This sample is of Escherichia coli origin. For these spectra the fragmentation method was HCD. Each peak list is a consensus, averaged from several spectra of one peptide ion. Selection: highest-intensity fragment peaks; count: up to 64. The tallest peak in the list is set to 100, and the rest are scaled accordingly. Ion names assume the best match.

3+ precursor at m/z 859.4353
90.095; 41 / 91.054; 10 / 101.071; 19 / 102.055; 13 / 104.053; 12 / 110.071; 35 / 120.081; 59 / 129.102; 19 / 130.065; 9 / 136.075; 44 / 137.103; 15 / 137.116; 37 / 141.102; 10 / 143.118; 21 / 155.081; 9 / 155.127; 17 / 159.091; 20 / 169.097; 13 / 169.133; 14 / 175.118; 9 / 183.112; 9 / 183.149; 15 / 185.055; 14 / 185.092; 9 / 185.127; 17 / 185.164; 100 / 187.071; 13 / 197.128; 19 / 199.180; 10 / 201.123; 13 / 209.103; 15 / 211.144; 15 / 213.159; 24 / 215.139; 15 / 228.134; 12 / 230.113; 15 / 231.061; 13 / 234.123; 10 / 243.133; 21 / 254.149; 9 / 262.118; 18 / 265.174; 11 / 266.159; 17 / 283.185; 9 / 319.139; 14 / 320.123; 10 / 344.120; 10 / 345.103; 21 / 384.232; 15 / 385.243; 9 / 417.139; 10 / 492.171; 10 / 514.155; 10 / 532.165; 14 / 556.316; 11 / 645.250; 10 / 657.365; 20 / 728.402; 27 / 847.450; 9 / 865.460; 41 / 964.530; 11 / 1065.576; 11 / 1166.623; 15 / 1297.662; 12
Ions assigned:
- Q immonium, 101.07
- E immonium, 102.06
- M immonium, 104.05
- H immonium, 110.07
- F immonium, 120.08
- y2-NH3++, 130.07
- a2, 185.16
- b2, 213.16
- int(NF[Deamidated]G), 320.12
- int(NDN), 344.12
- int(NDNF[Deamidated]), 492.17
Sequences that fit:
- VINDNF[Deamidated]GIIEGLMTTVHATTATQK[Deamidated] (confidence 0.60)
- another sequence or form (confidence 0.40)